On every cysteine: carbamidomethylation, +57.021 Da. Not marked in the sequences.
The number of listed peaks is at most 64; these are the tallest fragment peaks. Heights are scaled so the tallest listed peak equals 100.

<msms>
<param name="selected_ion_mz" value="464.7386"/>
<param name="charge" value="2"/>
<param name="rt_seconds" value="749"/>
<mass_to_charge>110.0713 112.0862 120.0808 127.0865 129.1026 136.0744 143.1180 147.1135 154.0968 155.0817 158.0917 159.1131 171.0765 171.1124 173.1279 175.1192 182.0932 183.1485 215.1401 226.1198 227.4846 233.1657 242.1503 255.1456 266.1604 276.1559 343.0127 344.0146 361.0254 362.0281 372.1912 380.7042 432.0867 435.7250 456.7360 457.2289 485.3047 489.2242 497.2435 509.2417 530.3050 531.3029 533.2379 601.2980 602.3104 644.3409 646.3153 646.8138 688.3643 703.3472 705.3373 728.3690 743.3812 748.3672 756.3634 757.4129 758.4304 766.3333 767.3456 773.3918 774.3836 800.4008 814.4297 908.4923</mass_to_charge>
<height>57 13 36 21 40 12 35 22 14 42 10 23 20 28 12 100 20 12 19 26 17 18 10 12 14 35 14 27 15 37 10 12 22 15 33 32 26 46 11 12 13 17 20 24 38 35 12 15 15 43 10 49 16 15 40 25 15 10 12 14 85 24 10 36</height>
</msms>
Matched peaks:
- imm. R-NH3, 112.09
- a2, 127.09
- b2, 155.08
- y1-NH3, 158.09
- y1, 175.12
- b3, 226.12
- y2-NH3, 255.15
- y4, 489.22
- y5, 602.31
- y6, 703.35
- y7, 774.38
Match: GPATIGCPR (almost certain, 99%)
Mods: only the fixed ones; Elemental formula: C38H65N13O12S; Precursor error: +3.2 ppm; Explained intensity: 28%; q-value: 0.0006; Protein: Podocan (PODN, E1BHH6); Position in protein: 93-101; Protein's organism: Bos taurus; Order not shown by the fragments: G1-P2, G6-P8

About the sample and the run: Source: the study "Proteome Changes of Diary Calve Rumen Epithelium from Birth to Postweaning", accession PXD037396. Organism: Bos taurus. Sample conditions: strain: Holstein; material: rumen epithelium. enzyme=trypsin. For these measurements the instrument was Q Exactive HF and fragmentation was done by HCD.